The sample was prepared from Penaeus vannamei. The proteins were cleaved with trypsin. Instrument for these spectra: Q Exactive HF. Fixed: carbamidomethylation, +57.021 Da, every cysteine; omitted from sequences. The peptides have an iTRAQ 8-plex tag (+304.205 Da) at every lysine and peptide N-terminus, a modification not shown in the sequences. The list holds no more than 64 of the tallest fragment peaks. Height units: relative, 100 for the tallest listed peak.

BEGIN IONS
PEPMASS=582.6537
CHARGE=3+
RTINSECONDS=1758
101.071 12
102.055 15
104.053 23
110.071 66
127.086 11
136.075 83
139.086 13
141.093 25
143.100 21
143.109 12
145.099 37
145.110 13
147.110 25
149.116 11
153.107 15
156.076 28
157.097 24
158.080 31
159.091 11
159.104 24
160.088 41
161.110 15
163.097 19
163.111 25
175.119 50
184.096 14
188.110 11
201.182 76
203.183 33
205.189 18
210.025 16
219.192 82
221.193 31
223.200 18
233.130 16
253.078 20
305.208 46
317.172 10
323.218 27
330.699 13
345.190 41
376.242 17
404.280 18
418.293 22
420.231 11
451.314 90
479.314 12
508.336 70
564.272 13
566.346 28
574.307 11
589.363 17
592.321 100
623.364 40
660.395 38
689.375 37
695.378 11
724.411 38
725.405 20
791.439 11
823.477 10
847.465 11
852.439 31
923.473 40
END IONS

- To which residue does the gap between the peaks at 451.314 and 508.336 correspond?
  A gap of 57.022 fits glycine (G), residue mass 57.021.

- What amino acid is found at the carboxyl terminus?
  K, that is, lysine.

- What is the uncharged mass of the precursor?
  The neutral mass is 1744.939 Da, from (m/z − 1.00728) × 3.

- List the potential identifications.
  ATDPYAVTDGK (near certain)

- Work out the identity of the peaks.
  {"136.075": "Imm-Y", "305.208": "whole tag", "451.314": "y1", "508.336": "y2", "574.307": "b3-H2O", "592.321": "b3", "623.364": "y3", "689.375": "b4", "724.411": "y4", "823.477": "y5", "852.439": "b5", "923.473": "b6"}

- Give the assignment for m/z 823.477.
  m/z 823.477 is labelled y5, which refers to the last 5 residues (VTDGK), charge 1+.

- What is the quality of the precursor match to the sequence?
  The calculated m/z is 582.6558, so the error is -3.7 ppm.

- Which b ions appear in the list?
  b3, b4, b5 and b6.